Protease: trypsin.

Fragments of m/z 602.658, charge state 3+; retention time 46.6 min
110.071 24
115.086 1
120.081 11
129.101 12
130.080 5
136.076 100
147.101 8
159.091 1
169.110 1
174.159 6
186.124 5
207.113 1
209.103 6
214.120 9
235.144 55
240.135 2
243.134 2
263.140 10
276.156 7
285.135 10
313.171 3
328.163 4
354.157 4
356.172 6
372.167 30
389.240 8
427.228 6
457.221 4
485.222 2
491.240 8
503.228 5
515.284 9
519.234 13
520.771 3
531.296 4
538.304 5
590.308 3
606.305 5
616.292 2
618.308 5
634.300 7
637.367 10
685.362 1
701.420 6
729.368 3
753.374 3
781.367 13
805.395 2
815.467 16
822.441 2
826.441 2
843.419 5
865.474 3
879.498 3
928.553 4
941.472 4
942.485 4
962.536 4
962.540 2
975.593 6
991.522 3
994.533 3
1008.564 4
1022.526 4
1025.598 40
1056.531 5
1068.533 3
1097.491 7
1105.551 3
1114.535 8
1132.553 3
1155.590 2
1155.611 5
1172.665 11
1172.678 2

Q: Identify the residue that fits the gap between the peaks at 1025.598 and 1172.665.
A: Spacing 147.067 -> phenylalanine (F), residue mass 147.068.

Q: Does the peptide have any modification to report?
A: The answer is no.

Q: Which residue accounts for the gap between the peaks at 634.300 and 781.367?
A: Gap: 147.067 | Match: phenylalanine (F) | Residue mass: 147.068

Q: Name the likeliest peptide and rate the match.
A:
1. YVYAHFPINVNVIEK [99%]

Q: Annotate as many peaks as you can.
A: imm(H) = 110.071, imm(F) = 120.081, y1-H2O = 129.101, imm(Y) = 136.076, int. NV-CO = 186.124, int. AH = 209.103, int. NV = 214.120, a2 = 235.144, int. IE = 243.134, b2 = 263.140, y2 = 276.156, int. HF = 285.135, int. NVN = 328.163, int. AHF = 356.172, int. YAH = 372.167, y3 = 389.240, int. NVNV = 427.228, y13+++ = 515.284, int. YAHF = 519.234, a5 = 606.305, b5-H2O = 616.292, b5 = 634.300, int. PINVNV = 637.367, y6 = 701.420, a6 = 753.374, b6 = 781.367, y7 = 815.467, y8 = 928.553, y9-NH3 = 1008.564, y9 = 1025.598, b9 = 1105.551, y10 = 1172.665